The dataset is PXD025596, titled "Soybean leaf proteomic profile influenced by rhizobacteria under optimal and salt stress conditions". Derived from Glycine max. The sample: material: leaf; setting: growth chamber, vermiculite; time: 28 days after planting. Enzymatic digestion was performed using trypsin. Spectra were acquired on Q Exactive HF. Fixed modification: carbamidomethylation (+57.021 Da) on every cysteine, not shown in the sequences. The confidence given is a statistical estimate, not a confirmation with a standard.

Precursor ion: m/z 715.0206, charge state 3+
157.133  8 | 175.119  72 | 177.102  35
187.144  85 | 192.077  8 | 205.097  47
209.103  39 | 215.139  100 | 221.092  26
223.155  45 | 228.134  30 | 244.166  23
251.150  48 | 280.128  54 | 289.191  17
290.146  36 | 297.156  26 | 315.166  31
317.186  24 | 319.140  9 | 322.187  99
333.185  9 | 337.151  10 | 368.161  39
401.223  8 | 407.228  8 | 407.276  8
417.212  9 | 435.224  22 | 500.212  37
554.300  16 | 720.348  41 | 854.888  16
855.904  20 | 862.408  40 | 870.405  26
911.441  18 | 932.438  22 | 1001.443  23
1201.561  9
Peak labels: 157.133 [a2+], 175.119 [y1+], 290.146 [y2+], 322.187 [b3+], 720.348 [y6+], 854.888 [y14++], 911.441 [y15++], 932.438 [y8+]
Ranked matches: {"IAHLLDYNDRPDLSTEDR": 0.90}
PTMs: none | Bonds covered: 6 of 17 | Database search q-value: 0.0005
Likely interfering peptide: INSIMGYENYPK, 2+, precursor 714.84. Ions: 228.134 [b2+], 244.166 [y2+], 315.166 [b3+], 407.228 [y3+], 870.405 [y7+], 1001.443 [y8+], 1201.561 [y10+]